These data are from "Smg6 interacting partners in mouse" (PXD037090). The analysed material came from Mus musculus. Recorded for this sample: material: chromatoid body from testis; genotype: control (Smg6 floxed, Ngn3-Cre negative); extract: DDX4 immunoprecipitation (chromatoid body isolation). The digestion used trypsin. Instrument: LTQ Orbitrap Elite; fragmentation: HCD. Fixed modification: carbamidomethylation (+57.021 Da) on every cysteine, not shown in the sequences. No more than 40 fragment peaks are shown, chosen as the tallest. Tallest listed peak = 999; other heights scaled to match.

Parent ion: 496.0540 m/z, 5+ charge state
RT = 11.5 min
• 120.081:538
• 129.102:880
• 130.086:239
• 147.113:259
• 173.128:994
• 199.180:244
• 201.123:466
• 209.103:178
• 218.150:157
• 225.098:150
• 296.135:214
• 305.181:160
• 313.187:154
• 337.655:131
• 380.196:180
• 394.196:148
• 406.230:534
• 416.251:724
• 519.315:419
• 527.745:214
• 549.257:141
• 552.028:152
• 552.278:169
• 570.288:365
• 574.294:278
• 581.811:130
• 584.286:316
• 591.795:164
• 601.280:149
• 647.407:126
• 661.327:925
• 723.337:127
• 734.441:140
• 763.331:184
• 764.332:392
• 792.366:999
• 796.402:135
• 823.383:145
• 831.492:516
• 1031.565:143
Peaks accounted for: {"y1 +K": 147.113, "y2 +A": 218.150, "y3 +S": 305.181, "y4 +T": 406.230, "y5 +I": 519.315, "y6 +K": 647.407, "y7 +S": 734.441, "y8 +P": 831.492, "y8^2": 416.251, "y10 +AE": 1031.565, "y11^2 +M": 581.811, "b2 +LS": 201.123, "b8^2": 394.196, "b12^2": 584.286, "b14^2 +FM": 723.337, "b16^2 +AE": 823.383, "b16^3": 549.257, "y1-18": 129.102, "y1-17": 130.086, "a2": 173.128, "internal AH": 209.103, "internal HS": 225.098, "internal SAH": 296.135, "internal PSK": 313.187, "imm(F)": 120.081}
Assignment: LSAHSPGHVSGHFMAEPSKITSAK, probability 99%
Chemical formula: C108H170N32O33S | Monoisotopic mass: 2475.2329 Da | Share of listed intensity explained: 63% | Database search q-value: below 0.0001 | Protein: Tudor domain-containing protein 6 (Tdrd6, P61407) | Neutral mass: 2475.234 Da | Residues whose order the peaks leave open: L1-S2, A3-H8, V9-H12, A15-E16